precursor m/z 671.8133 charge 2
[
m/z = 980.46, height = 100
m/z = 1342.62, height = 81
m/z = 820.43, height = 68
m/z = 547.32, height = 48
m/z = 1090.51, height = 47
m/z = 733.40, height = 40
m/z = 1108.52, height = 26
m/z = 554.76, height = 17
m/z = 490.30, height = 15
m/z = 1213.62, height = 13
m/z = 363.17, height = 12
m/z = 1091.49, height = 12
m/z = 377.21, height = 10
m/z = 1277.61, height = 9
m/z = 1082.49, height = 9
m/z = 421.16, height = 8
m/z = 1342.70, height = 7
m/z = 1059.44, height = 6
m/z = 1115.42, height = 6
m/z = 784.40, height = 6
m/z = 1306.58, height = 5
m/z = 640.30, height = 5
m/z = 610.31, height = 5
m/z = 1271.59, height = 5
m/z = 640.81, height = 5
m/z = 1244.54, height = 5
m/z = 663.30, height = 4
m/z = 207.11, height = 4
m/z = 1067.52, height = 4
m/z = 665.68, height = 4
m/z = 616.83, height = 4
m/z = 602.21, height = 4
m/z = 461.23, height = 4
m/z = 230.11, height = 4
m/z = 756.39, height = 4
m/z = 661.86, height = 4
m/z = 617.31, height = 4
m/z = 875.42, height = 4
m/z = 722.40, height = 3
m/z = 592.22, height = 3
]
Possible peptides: {"AYQC(cam)SWGLTTR": "near certain"}
Chemical formula: C58H87N17O18S | Matched intensity: 79% | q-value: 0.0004 | Organism: Mus musculus | Observed mass: 1341.612 Da
Peak assignments: 377.21 -> y3; 490.30 -> y4; 547.32 -> y5; 733.40 -> y6; 820.43 -> y7; 980.46 -> y8; 1108.52 -> y9; 554.76 -> y9^2; 1271.59 -> y10; 363.17 -> b3; 1090.51 -> y9-H2O; 1091.49 -> y9-NH3; 592.22 -> b5-H2O; 207.11 -> a2; 663.30 -> parent-NH3^2; 1342.62 -> parent

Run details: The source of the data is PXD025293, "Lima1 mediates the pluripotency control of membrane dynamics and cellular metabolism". The sample was taken from Mus musculus. Sample details: treatment: proximity-dependent biotinylation of Lima1 interactors; extract: anti-biotin antibody enrichment of biotinylated peptides. Proteolysis: trypsin. MS instrument: timsTOF Pro. Peaks come from MaxQuant's processed lists, in which most multiply charged fragments are given as 1+.